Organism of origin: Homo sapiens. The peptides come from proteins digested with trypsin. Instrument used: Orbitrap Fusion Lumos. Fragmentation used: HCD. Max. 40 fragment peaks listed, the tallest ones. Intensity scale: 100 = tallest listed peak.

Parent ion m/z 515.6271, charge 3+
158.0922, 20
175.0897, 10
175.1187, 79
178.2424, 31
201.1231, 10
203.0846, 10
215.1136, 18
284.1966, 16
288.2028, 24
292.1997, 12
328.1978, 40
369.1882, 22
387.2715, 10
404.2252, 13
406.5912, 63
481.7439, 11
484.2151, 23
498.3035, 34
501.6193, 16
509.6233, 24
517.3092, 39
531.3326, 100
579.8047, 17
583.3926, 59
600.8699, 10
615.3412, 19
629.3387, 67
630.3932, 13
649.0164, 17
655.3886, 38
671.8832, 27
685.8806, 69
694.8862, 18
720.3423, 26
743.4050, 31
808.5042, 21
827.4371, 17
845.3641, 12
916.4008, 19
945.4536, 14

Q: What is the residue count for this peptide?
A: Number of residues: 13.

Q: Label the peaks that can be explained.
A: 531.3326 y9++, 175.1187 y1+, 685.8806 b12++, 629.3387 b11++, 406.5912 y10+++, 583.3926 y5+, 720.3423 b6-NH3+, 509.6233 precursor-H2O+++, 288.2028 y2+, 484.2151 b4+, 369.1882 b6++, 808.5042 y7+, 158.0922 y1-NH3+, 579.8047 b10++, 945.4536 b8-NH3+, 292.1997 y5++, 481.7439 b8++, 387.2715 y3+, 600.8699 y10-NH3++

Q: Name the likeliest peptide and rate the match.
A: (pyro)-QSERPRPQPVVLR [99%]